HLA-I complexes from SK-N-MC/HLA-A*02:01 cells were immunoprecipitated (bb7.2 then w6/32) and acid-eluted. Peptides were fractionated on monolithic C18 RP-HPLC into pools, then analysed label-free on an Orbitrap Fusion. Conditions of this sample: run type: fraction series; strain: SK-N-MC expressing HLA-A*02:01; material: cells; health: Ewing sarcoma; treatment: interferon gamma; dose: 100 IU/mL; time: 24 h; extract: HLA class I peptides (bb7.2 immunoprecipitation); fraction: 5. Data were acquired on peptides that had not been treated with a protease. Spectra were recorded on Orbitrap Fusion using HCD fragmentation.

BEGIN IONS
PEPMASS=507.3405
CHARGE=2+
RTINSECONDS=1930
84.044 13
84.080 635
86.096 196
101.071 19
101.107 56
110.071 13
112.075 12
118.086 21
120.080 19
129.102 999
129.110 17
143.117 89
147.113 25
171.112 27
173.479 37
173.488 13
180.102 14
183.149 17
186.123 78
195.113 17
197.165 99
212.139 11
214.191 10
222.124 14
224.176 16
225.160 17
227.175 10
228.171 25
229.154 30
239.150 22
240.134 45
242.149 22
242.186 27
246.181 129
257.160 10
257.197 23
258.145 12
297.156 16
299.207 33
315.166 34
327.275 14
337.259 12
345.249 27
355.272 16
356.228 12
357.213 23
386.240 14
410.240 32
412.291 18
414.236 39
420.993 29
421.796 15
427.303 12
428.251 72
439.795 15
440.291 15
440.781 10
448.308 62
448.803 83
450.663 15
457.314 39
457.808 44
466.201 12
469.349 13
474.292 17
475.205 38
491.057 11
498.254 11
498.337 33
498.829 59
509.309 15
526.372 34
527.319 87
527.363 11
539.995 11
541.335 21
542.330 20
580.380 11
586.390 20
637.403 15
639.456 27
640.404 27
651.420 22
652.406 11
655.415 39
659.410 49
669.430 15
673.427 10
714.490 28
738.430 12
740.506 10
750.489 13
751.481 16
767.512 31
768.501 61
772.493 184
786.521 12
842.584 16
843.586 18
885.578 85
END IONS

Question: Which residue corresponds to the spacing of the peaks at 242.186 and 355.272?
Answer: The residue mass of leucine or isoleucine (L/I) is 113.084, which matches the gap of 113.086.

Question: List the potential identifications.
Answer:
- KILGKEVKV: 0.98

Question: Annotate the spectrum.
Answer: 84.08 -> Imm-K-NH3; 86.10 -> Imm-L/I; 772.49 -> y7+; 246.18 -> y2+; 885.58 -> y8+; 448.80 -> b8++; 428.25 -> int LGKE; 768.50 -> b7+; 498.83 -> precursor-NH3++; 101.11 -> a1+; 659.41 -> y6+; 414.24 -> int GKEV; 315.17 -> int GKE; 498.34 -> precursor-H2O++; 229.15 -> y2-NH3+; 242.19 -> b2+; 345.25 -> y3+; 228.17 -> y2-H2O+; 357.21 -> int KEV; 651.42 -> b6-H2O+; 118.09 -> y1+; 412.29 -> b4+; 225.16 -> b2-NH3+; 474.29 -> y4+; 355.27 -> b3+; 224.18 -> b2-H2O+; 297.16 -> int GKE-H2O; 669.43 -> b6+; 440.29 -> b8-NH3++; 439.80 -> b8-H2O++; 327.28 -> a3+; 750.49 -> b7-H2O+; 84.04 -> Imm-E-H2O; 337.26 -> b3-H2O+; 652.41 -> b6-NH3+; 214.19 -> a2+; 740.51 -> a7+
Another precursor seems to contribute: GLKKVIQKV/2 at m/z 506.85, with 171.11 -> b2+; 299.21 -> b3+; 427.30 -> b4+; 526.37 -> b5+; 586.39 -> y5+; 639.46 -> b6+; 714.49 -> y6+; 767.51 -> b7+; 842.58 -> y7+